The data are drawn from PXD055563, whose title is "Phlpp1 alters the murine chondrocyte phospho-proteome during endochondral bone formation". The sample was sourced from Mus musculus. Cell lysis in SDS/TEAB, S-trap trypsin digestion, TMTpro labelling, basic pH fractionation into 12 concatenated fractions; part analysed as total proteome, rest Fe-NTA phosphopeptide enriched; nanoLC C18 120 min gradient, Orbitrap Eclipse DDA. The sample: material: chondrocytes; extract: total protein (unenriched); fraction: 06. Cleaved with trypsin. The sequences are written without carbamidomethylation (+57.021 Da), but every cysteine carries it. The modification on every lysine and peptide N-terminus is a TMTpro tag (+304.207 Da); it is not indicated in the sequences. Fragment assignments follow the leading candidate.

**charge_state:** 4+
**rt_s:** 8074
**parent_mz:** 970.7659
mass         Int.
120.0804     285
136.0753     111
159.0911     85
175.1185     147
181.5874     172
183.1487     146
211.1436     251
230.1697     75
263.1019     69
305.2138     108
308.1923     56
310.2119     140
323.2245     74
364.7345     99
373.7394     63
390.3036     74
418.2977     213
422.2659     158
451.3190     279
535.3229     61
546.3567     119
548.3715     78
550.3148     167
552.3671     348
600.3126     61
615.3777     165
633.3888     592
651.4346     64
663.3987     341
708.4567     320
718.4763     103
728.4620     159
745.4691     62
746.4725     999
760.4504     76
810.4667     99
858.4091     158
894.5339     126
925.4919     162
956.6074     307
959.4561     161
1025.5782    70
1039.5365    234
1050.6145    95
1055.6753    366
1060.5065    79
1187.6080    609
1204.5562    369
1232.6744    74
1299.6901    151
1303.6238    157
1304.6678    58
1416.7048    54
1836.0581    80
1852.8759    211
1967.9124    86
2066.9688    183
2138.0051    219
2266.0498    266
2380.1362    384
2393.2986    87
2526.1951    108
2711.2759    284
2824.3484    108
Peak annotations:
- 120.08: immonium F
- 136.08: immonium Y
- 175.12: y1
- 183.15: internal IP-CO
- 211.14: internal IP
- 305.21: cleaved tag
- 310.21: internal PLV
- 390.30: a1
- 418.30: b1
- 546.36: b2
- 600.31: y4
- 615.38: b3-H2O
- 633.39: b3
- 718.48: a4
- 728.46: b4-H2O
- 746.47: b4
- 858.41: y7
- 956.61: b6
- 959.46: y8
- 1055.68: b7
- 1060.51: y9
- 1204.56: y11
- 1303.62: y12
- 1416.70: y13
- 1967.91: y18
- 2066.97: y19
- 2138.01: y20
- 2380.14: y22
- 2393.30: b19
Rank 1: IQSIPLVIGQFLEAVDQNTAIVGSTTGSNYYVR with a sodium ion in place of a proton (+21.982 Da); the site is not settled
Confidence in the match: 90%
Taxon: Mus musculus
Neutral mass: 3879.034 Da